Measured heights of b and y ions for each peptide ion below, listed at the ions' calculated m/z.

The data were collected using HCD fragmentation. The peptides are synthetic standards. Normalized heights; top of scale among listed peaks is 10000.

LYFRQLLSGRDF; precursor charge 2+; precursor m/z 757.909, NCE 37
166.086, 2925 y1
277.155, 7329 b2
281.113, 2593 y2
424.223, 388 b3
494.236, 2170 y4
546.301, 2000 y9 2+
580.324, 4802 b4
581.268, 5586 y5
617.856, 4890 b10 2+
619.836, 1479 y10 2+
675.370, 10000 b11 2+
694.352, 6304 y6
701.367, 693 y11 2+
708.383, 1959 b5
807.436, 5171 y7
821.467, 4255 b6
934.551, 4075 b7
935.495, 7061 y8
1021.583, 1719 b8
1078.604, 1715 b9

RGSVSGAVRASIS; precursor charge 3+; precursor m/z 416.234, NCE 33
106.050, 4702 y1
214.130, 291 b2
219.134, 204 y2
244.135, 113 b5 2+
301.162, 1043 b3
308.164, 79 b7 2+
400.230, 1989 b4
435.749, 1614 b9 2+
471.267, 1089 b10 2+
487.262, 570 b5
514.783, 10000 b11 2+
517.285, 92 y11 2+
533.304, 625 y5
544.284, 1387 b6
571.325, 1208 b12 2+
615.321, 770 b7
632.373, 922 y6
703.410, 356 y7
714.389, 267 b8
760.431, 772 y8
847.463, 242 y9
1028.560, 165 b11

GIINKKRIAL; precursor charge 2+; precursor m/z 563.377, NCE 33
132.102, 2607 y1
171.113, 3064 b2
405.769, 1530 b7 2+
421.782, 4258 y7 2+
472.324, 2744 y4
478.324, 7886 y8 2+
497.830, 3154 b9 2+
600.419, 5649 y5
728.514, 3906 y6
842.557, 10000 y7
955.641, 5312 y8

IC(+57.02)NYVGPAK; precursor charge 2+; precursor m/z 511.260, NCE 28
147.113, 463 y1
218.150, 133 y2
274.122, 3757 b2
315.203, 998 y3
372.224, 3679 y4
388.165, 663 b3
454.718, 3000 y8 2+
471.293, 1992 y5
551.228, 579 b4
634.356, 1823 y6
650.297, 153 b5
707.318, 63 b6
748.399, 10000 y7
875.408, 44 b8
908.429, 8379 y8

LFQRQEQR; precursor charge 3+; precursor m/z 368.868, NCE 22
175.119, 152 y1
261.160, 336 b2
303.178, 192 y2
358.694, 520 y5 2+
401.714, 28 b6 2+
422.723, 8101 y6 2+
432.220, 134 y3
496.257, 10000 y7 2+
560.279, 117 y4

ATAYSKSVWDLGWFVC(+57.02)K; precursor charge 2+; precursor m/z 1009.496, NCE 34
147.113, 2603 y1
173.092, 1241 b2
307.143, 10000 y2
406.212, 2998 y3
553.280, 5093 y4
709.352, 1263 b7
739.360, 2527 y5
796.381, 2561 y6
806.403, 867 y13 2+
909.465, 3003 y7
1024.492, 1163 y8
1109.526, 1326 b10
1210.571, 3376 y9
1279.632, 1512 b12
1309.640, 1854 y10
1396.672, 2517 y11
1524.767, 1509 y12

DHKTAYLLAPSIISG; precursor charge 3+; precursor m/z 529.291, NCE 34
163.071, 10000 y2
253.093, 997 b2
276.155, 681 y3
358.672, 156 b6 2+
381.188, 272 b3
415.214, 747 b7 2+
471.756, 1080 b8 2+
482.236, 98 b4
507.274, 4187 b9 2+
553.273, 335 b5
555.801, 882 b10 2+
573.324, 116 y6
599.317, 2261 b11 2+
655.859, 380 b12 2+
716.336, 605 b6
829.420, 1237 b7
942.504, 2026 b8
1013.541, 4202 b9
1197.626, 450 b11
1310.710, 144 b12

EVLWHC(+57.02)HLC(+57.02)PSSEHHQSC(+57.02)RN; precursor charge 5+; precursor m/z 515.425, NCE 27
229.118, 495 b2
268.616, 396 y4 2+
313.472, 532 y7 3+
401.175, 2695 y6 2+
446.858, 2368 y11 3+
449.193, 1656 y3
469.704, 5664 y7 2+
534.225, 1971 y8 2+
536.225, 3596 y4
577.741, 9390 y9 2+
621.257, 3120 y10 2+
636.926, 1624 y15 3+
664.283, 2683 y5
669.784, 10000 y11 2+
682.613, 2467 y16 3+
744.639, 1630 y17 3+
749.799, 768 y12 2+
801.342, 1588 y6

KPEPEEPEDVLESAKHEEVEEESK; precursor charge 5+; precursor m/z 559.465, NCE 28
147.113, 362 y1
226.155, 522 b2
234.145, 381 y2
291.150, 73 b5 2+
355.198, 834 b3
363.187, 94 y3
452.250, 281 b4
492.230, 136 y4
548.597, 218 y14 3+
558.246, 167 y9 2+
560.277, 10000 b15 3+
581.293, 1609 b5
581.620, 181 y15 3+
619.962, 310 y16 3+
621.273, 221 y5
622.294, 134 y10 2+
632.309, 142 b11 2+
662.976, 228 y17 3+
695.327, 2455 y18 3+
701.328, 453 y12 2+
710.336, 1310 b6
720.341, 199 y6
765.850, 373 y13 2+
822.392, 423 y14 2+
871.926, 146 y15 2+
929.439, 235 y16 2+
993.961, 157 y17 2+

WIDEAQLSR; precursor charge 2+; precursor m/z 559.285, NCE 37
175.119, 1383 y1
262.151, 877 y2
300.171, 376 b2
375.235, 902 y3
415.198, 152 b3
503.294, 1163 y4
544.240, 16 b4
574.331, 3186 y5
615.277, 13 b5
703.373, 3660 y6
818.400, 10000 y7
931.484, 2893 y8

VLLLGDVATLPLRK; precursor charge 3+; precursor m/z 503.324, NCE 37
147.113, 112 y1
213.160, 7749 b2
257.179, 720 y4 2+
303.214, 436 y2
313.721, 157 y5 2+
326.244, 1300 b3
364.245, 196 y6 2+
399.763, 567 y7 2+
416.298, 422 y3
439.328, 112 b4
449.298, 460 y8 2+
506.811, 209 y9 2+
513.351, 10000 y4
535.322, 1031 y10 2+
591.864, 847 y11 2+
611.376, 325 b6
626.435, 3003 y5
648.406, 344 y12 2+
704.948, 46 y13 2+
710.445, 399 b7
727.482, 6406 y6
798.520, 7788 y7
897.588, 2440 y8
1012.615, 833 y9
1069.636, 4614 y10
1182.720, 818 y11
1295.805, 29 y12

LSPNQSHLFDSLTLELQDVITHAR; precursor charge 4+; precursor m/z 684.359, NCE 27
175.119, 113 y1
201.123, 1842 b2
348.711, 160 y6 2+
383.215, 152 y3
484.263, 617 y4
526.796, 464 y9 2+
570.278, 107 b10 2+
591.317, 335 y10 2+
597.347, 710 y5
647.859, 696 y11 2+
696.415, 278 y6
698.383, 1316 y12 2+
754.925, 320 y13 2+
775.073, 270 y20 3+
798.441, 634 y14 2+
811.442, 651 y7
813.087, 696 y21 3+
845.438, 10000 y22 3+
855.955, 546 y15 2+
874.449, 1802 y23 3+
929.489, 625 y16 2+
939.501, 728 y8
986.031, 161 y17 2+
1052.585, 309 y9
1054.560, 109 y18 2+
1139.548, 108 b10

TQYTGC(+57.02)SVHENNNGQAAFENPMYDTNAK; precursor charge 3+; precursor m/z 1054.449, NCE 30
218.150, 815 y2
230.114, 9814 b2
332.193, 883 y3
393.177, 2048 b3
433.241, 3577 y4
494.225, 495 b4
548.267, 3945 y5
711.331, 2690 y6
842.371, 917 y7
881.366, 723 b16 2+
939.424, 10000 y8
1053.467, 4253 y9
1182.510, 2573 y10
1182.519, 2573 y21 2+
1277.521, 710 b11
1329.578, 3328 y11
1400.615, 2437 y12
1471.652, 1420 y13